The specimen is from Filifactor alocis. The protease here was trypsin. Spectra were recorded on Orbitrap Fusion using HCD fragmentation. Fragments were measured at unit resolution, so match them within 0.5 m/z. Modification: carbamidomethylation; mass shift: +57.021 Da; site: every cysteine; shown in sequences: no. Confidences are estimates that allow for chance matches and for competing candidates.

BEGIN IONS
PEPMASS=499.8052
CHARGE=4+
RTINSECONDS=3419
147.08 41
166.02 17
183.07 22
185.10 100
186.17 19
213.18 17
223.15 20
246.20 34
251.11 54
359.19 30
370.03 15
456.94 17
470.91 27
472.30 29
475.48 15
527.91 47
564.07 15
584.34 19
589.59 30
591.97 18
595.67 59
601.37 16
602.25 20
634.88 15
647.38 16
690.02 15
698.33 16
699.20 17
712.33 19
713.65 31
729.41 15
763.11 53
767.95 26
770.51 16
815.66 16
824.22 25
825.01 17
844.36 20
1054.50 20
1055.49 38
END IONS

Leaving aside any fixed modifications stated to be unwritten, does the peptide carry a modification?
Nope.

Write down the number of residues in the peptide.
Peptide length = 17 residues.

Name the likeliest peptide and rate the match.
VIHIHTIKPIDQEILVK
Chance of being right: 0.99

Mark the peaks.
[(147.08, "y1"), (185.10, "a2"), (213.18, "b2"), (246.20, "y2"), (359.19, "y3"), (472.30, "y4"), (527.91, "y9++"), (584.34, "y5-NH3 or b15+++"), (591.97, "y10++"), (595.67, "y15+++"), (601.37, "y5"), (634.88, "b11++"), (698.33, "b12++"), (699.20, "y12++"), (712.33, "y6-NH3"), (729.41, "y6"), (763.11, "b13++"), (767.95, "y13++"), (824.22, "y14++"), (844.36, "y7"), (1054.50, "y9")]

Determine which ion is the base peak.
The peak at m/z 185.10 is a2: the first 2 residues (VI), charge 1+, minus CO.

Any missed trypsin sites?
Zero.